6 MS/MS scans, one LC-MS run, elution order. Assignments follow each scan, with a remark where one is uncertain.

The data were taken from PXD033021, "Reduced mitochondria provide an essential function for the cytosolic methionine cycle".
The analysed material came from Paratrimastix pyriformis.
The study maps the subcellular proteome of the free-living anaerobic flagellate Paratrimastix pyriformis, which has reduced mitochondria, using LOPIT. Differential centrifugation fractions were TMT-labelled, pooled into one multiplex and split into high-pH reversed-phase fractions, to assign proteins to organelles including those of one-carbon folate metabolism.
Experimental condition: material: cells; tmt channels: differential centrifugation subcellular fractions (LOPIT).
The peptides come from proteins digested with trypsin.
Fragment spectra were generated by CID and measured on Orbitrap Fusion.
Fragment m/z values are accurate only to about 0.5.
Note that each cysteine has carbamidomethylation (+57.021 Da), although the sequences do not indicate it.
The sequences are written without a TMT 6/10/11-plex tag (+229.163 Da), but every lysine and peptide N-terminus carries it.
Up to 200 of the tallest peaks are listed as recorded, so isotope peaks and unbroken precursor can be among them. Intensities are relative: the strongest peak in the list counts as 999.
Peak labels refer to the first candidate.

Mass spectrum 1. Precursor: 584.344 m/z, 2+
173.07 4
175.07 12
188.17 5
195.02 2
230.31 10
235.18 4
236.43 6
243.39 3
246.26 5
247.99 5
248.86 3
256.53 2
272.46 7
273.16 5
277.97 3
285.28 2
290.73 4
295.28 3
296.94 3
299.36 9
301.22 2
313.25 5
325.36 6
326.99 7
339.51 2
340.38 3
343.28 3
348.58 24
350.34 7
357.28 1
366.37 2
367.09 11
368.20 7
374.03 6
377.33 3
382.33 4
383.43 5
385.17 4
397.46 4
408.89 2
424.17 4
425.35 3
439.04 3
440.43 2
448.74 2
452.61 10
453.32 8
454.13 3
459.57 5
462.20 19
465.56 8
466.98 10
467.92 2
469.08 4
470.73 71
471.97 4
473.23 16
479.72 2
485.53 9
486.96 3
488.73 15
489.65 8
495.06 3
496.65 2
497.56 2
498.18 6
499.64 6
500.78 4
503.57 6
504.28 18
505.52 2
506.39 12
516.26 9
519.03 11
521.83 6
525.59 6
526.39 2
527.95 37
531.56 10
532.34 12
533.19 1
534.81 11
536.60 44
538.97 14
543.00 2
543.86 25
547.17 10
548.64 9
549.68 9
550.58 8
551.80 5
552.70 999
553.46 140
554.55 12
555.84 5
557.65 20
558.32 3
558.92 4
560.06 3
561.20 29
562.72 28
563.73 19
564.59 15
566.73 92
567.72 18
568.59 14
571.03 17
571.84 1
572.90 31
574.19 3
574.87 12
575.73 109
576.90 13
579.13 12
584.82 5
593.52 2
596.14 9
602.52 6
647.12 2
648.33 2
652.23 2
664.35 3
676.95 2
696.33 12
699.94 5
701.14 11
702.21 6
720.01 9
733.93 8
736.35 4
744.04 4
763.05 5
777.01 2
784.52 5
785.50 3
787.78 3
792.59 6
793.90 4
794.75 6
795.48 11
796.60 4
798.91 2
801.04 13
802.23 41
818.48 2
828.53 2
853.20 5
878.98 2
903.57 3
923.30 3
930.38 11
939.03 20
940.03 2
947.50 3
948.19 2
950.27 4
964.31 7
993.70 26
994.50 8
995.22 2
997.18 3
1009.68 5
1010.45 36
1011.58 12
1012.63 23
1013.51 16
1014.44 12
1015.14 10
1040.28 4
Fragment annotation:
b7 993.70
Assignment: HTQVVQAR
Conf.: 30%

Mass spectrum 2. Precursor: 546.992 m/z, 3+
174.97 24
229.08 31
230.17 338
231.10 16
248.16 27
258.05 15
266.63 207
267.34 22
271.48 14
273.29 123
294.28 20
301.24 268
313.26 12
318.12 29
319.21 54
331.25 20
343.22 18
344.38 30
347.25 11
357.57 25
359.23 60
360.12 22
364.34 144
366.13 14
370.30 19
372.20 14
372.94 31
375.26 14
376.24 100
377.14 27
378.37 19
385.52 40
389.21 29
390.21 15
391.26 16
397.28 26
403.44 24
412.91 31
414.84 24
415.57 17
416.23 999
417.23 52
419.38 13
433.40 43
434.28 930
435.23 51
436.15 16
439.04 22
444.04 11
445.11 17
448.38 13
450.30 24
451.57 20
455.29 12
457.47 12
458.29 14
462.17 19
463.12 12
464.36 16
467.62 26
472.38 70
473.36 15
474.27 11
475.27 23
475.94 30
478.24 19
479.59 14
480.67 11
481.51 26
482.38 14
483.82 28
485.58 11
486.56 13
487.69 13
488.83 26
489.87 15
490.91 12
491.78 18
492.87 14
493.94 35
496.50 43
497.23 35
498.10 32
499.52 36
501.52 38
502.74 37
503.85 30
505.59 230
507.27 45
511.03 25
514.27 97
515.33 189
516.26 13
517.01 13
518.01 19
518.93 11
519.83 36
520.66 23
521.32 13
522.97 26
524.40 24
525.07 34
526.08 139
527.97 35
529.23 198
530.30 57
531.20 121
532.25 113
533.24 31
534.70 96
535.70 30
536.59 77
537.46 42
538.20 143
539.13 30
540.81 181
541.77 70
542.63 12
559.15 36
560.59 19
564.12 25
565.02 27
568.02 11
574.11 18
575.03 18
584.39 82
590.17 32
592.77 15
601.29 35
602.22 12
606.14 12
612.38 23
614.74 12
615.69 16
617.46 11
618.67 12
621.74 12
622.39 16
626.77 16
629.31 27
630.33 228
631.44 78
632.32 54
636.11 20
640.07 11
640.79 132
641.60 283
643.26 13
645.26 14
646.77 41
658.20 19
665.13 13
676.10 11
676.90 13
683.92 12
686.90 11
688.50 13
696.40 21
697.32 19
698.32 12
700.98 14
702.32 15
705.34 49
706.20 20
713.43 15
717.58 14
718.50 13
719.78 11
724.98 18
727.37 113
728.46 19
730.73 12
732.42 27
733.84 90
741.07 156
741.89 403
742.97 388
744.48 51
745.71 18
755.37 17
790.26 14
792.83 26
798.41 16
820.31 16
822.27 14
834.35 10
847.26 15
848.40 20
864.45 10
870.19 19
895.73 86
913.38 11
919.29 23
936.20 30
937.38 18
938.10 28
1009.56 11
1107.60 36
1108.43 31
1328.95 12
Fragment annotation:
y1 +K 376.24
y4 +PDR 744.48
y7^2 +PPA 505.59
y8^2 +A 540.81
y9^2 +S 584.39
y10^2 +L 640.79
b2 +EL 472.38
b3 +S 559.15
b4 +A 630.33
b5 +P 727.37
b5^2 364.34
b9 1107.60
y2-18 514.27
y2-17 515.33
y3-18 629.31
a3 531.20
y2^2 or y5-18^3 266.63
y1 M+1 377.14
b2 M+1 473.36
y2-17 M+1 516.26
b4 M+1 631.44
b5 M+1 728.46
b9 M+1 1108.43
Assignment: ELSAPPAPDRK
Conf.: 85%
Formula: C67[13C]8H125N17[15N]2O21 | Bond coverage: 8 of 10 | Source protein: Saposin B-type domain-containing protein (PAPYR_2129, A0ABQ8UT80) | Species: Paratrimastix pyriformis

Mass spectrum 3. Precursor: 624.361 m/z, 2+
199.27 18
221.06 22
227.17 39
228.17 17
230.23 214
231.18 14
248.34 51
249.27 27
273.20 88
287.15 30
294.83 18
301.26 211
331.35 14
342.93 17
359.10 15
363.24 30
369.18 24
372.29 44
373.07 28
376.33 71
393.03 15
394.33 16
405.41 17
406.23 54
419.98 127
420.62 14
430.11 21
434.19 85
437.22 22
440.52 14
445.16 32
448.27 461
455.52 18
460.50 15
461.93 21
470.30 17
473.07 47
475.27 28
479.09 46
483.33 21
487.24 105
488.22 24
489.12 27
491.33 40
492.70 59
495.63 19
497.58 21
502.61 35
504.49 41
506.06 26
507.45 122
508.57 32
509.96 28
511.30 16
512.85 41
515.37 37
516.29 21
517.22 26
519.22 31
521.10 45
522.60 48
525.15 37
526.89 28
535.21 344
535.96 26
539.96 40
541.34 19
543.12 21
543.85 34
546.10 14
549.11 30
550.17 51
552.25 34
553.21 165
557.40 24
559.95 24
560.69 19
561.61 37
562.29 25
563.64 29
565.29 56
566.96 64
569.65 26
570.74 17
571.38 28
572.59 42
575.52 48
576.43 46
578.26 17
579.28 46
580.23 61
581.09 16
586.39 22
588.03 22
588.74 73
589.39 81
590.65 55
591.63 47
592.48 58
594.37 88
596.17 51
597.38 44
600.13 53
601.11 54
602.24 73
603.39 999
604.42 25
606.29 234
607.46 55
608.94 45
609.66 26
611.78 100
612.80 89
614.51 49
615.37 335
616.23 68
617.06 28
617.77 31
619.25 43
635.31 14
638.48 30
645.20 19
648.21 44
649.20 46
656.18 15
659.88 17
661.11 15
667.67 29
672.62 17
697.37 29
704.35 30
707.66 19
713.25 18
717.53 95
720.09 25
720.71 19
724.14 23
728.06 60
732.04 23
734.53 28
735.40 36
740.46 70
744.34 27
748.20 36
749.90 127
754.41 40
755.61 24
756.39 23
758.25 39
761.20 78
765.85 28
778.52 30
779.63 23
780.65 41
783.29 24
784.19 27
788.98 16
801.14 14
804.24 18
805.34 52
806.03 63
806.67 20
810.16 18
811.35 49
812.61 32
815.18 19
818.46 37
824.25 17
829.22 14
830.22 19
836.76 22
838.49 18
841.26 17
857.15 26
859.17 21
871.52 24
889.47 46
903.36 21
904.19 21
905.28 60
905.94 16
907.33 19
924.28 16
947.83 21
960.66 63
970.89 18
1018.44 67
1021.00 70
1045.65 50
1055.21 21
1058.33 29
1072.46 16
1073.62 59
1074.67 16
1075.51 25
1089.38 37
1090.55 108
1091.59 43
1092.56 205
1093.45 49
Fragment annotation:
y4 487.24
y6 +TE 717.53
b6 889.47
b8 +AL 1073.62
precursor-18^2 615.37
y4 M+1 488.22
b8 M+1 1074.67
Assignment: LSTTEQALR
Conf.: 90%
Formula: C50[13C]4H95N14[15N]O18 | Bond coverage: 4 of 8 | Source protein: FkbM family methyltransferase (PAPYR_2635, A0ABQ8UPR8) | Species: Paratrimastix pyriformis

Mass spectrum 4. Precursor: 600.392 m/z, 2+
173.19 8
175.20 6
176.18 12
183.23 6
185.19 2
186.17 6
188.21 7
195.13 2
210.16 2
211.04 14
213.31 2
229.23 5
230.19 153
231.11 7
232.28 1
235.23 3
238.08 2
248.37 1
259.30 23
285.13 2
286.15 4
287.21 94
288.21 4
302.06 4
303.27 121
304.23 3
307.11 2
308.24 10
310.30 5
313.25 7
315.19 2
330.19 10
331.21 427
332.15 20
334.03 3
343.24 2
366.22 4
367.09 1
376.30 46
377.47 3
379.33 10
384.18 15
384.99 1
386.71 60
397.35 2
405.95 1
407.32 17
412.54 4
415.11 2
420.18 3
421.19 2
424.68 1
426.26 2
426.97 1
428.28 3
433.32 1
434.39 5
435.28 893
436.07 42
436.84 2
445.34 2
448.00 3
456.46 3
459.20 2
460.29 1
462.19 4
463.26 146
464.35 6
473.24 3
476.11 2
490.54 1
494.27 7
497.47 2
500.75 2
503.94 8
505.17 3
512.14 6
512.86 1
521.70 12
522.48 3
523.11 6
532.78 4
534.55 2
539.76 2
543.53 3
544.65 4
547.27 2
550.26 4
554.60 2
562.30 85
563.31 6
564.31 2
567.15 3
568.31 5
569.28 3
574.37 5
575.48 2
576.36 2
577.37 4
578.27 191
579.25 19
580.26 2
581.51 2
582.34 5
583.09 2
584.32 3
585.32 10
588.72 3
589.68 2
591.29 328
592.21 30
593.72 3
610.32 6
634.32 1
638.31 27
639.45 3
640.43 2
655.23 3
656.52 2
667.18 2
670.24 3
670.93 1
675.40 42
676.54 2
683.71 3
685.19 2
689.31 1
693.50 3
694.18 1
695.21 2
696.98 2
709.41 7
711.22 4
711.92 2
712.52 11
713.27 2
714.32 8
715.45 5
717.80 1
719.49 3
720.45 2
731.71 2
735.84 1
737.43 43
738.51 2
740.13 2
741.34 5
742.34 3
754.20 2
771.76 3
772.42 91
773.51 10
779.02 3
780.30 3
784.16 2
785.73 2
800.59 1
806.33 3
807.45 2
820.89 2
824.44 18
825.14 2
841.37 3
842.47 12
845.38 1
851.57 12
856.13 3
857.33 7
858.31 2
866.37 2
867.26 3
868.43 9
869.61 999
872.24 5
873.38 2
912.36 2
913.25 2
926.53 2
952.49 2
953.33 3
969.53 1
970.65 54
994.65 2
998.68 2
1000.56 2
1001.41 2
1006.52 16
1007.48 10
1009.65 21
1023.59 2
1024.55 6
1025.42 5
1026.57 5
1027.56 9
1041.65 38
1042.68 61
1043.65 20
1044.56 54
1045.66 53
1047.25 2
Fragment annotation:
y1 +K 376.30
y2 +S 463.26
y3 +V 562.30
y4 +L 675.40
y5 +P 772.42
y5^2 386.71
y6 +P 869.61
y6^2 435.28
b1 +T 331.21
b4 +PPL 638.31
b5 +V 737.43
a1 303.27
precursor-18^2 591.29
y1 M+1 377.47
y2 M+1 464.35
y3 M+1 563.31
b4 M+1 639.45
y4 M+1 676.54
b5 M+1 738.51
y5 M+1 773.51
Assignment: TPPLVSK
Conf.: 95%
Formula: C50[13C]8H100N10[15N]2O14 | Bond coverage: 6 of 6 | Source protein: Phosphatidylcholine transfer protein (PAPYR_4442, A0ABQ8UKD8) | Species: Paratrimastix pyriformis

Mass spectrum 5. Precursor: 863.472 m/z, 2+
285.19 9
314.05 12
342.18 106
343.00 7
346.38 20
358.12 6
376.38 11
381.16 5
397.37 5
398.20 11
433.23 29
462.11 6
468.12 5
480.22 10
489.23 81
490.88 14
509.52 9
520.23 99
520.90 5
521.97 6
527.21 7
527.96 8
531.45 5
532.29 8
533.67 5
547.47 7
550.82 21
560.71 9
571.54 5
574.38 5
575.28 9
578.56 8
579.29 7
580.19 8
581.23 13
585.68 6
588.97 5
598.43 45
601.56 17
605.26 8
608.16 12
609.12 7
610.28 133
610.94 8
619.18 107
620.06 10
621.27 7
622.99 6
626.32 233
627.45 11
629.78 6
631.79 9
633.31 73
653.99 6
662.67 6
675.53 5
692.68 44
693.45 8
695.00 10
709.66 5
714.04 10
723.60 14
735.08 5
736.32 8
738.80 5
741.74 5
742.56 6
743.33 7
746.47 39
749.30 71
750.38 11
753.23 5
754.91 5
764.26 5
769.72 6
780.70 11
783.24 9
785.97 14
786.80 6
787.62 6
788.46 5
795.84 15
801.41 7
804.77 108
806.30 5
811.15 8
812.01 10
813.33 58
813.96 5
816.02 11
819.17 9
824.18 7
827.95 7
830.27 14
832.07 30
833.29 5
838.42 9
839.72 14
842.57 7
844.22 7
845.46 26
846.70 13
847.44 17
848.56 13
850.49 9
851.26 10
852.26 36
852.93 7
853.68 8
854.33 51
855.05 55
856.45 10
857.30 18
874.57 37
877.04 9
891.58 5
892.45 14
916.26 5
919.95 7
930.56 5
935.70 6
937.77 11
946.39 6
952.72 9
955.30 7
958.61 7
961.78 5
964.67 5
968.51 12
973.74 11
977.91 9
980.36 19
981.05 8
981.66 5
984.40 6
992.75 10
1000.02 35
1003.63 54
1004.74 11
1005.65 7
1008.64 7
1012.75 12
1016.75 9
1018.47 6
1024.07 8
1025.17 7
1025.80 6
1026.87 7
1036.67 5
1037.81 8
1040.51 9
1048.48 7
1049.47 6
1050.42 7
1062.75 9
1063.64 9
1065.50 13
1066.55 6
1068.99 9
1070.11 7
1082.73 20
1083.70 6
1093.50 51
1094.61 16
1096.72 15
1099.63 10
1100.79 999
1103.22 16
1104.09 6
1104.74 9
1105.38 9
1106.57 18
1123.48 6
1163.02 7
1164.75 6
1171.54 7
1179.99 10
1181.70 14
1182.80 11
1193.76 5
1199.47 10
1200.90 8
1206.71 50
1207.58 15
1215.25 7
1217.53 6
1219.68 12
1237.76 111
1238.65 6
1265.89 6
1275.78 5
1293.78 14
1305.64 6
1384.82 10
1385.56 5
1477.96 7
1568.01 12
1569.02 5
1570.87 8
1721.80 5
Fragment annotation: -
Assignment: unassigned

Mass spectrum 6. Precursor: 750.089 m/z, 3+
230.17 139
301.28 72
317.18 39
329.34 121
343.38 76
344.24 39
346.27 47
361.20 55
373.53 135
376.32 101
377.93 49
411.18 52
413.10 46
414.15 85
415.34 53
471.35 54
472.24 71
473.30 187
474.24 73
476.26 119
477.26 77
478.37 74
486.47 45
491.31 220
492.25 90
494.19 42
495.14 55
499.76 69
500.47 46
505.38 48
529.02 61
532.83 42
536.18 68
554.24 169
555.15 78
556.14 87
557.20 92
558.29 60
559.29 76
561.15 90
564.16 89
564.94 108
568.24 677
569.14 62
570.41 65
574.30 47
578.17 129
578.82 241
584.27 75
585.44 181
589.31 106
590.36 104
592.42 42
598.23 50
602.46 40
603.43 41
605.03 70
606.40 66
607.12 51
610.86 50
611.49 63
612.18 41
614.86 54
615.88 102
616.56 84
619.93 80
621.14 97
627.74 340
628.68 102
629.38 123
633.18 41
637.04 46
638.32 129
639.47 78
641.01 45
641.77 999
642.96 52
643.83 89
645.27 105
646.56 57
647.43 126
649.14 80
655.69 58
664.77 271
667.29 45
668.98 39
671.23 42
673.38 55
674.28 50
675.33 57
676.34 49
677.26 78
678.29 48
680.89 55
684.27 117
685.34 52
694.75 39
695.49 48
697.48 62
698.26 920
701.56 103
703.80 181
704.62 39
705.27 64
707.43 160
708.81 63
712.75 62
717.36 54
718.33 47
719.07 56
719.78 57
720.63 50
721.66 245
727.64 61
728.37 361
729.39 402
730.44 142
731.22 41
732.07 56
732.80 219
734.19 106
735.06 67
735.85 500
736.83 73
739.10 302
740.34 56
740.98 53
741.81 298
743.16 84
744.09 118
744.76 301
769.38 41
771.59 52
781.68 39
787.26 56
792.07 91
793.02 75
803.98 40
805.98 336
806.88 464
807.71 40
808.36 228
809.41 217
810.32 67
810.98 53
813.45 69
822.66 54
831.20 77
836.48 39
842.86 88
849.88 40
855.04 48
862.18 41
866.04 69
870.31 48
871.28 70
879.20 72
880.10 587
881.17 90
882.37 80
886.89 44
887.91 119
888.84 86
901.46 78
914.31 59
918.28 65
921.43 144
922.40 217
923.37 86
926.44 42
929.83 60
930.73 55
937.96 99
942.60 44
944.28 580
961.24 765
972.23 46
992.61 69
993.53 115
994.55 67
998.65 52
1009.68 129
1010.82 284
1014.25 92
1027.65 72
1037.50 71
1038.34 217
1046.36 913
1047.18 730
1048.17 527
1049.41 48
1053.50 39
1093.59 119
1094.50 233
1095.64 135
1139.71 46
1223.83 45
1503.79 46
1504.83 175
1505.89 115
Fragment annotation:
y4 491.31
y5 +F 638.32
y6^2 +L 376.32
y7 +G 808.36
y8 +L 921.43
y9 +A 992.61
y10 +T 1093.59
y13^2 +PSE 703.80
y14 +P 1503.79
y15^3 +R 554.24
b1 +V 329.34
b2 +F 476.26
b3 +L 589.31
b4^2 +R 373.53
b10^2 664.77
b13^2 +LGL 805.98
y4-18 473.30
b4-17 728.37
a1 301.28
y4 M+1 492.25
Assignment: VFLRPPSETALGLFQMGR
Conf.: 98%
Formula: C100[13C]4H167N26[15N]O26S | Bond coverage: 12 of 17 | Source protein: Xenotropic and polytropic retrovirus receptor 1 (PAPYR_2052, A0ABQ8UTS3) | Species: Paratrimastix pyriformis